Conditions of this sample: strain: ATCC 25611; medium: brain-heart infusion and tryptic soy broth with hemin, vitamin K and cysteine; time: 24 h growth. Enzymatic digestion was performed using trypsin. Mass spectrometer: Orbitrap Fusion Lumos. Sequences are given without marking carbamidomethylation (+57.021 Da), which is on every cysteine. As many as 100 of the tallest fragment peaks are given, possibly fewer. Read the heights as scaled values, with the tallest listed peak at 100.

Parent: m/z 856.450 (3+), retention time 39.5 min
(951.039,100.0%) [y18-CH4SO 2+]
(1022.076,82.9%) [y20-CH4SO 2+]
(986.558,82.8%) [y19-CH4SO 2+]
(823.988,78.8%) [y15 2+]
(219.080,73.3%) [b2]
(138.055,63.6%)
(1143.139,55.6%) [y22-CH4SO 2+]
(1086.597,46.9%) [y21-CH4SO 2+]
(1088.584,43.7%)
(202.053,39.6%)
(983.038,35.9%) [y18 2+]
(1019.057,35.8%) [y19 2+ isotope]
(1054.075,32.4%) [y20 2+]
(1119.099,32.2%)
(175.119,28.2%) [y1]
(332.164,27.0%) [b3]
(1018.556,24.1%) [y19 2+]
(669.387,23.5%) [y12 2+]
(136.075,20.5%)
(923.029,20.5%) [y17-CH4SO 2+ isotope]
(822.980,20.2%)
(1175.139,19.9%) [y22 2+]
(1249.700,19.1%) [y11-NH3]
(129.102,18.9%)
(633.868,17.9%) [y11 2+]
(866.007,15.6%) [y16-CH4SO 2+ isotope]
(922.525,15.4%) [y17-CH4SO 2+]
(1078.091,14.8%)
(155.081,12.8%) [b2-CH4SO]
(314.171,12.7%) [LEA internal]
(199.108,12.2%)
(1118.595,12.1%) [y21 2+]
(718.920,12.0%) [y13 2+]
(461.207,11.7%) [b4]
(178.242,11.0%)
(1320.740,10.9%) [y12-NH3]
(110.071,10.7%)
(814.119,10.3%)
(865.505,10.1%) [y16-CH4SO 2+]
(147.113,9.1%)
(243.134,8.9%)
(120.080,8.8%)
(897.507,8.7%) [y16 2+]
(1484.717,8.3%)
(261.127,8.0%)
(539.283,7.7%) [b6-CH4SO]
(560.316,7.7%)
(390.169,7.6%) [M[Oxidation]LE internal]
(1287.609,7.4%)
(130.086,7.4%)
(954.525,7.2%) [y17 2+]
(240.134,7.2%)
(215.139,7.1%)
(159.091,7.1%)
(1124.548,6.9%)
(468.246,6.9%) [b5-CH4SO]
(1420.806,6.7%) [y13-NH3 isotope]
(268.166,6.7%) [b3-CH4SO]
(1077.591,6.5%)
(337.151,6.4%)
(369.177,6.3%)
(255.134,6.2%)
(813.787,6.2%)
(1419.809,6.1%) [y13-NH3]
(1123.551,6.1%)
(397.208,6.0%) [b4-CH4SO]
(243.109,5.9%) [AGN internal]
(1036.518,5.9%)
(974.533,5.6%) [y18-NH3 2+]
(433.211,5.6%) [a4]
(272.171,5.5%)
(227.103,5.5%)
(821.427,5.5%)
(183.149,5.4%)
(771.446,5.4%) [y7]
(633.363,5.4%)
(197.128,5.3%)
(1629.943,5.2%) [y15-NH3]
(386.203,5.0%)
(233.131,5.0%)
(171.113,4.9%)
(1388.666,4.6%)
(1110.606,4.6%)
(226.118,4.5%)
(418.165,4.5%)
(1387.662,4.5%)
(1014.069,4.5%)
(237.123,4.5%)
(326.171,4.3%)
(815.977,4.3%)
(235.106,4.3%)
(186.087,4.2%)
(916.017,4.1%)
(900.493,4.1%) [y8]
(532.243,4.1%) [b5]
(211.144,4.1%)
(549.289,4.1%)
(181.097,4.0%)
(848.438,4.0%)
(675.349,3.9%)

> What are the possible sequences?
  AM[Oxidation]LEAAGNM[Oxidation]PIVAPLRENAAQIVR - secure